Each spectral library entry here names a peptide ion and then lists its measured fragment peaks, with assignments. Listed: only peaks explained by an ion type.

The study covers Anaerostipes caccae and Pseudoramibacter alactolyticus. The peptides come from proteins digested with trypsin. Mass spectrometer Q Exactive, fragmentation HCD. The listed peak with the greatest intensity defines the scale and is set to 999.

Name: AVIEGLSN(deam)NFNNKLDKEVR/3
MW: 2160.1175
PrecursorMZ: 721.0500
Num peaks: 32
171.113 548 b2
175.119 131 y1
201.124 110 internal LS
215.139 256 internal IE-28
243.135 229 internal IE
274.188 346 y2
284.198 221 b3
300.154 226 internal IEG
531.325 415 y4
631.845 127 y10(2+)
646.354 226 y5
680.354 126 y11-17(2+)
688.869 652 y11(2+)
737.875 156 y12-17(2+)
746.381 429 y12(2+)
759.442 189 y6
767.398 91 b8-18
780.887 90 y13-18(2+)
781.389 234 y13-17(2+)
789.898 968 y13(2+)
846.446 210 y14(2+)
865.949 125 y15-18(2+)
866.448 259 y15-17(2+)
874.952 999 y15(2+)
887.535 133 y7
930.467 484 y16-18(2+)
939.472 675 y16(2+)
996.016 505 y17(2+)
1001.568 101 y8
1115.614 158 y9
1262.697 130 y10
1491.760 100 y12
Estimated confidence: fairly high

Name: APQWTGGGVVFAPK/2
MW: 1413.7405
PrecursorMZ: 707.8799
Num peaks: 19
101.071 999 imm. Q
120.081 539 imm. F
129.103 882 y1-18
130.087 132 y1-17
141.102 455 a2
147.113 319 y1
169.097 256 b2
226.119 623 internal PQ
226.155 156 y2-18
244.166 852 y2
297.155 232 b3
315.202 211 y3
462.269 215 y4
483.234 208 b4
774.450 144 y8
831.477 590 y9
854.418 110 b9
932.520 543 y10
1118.606 486 y11
Estimated confidence: high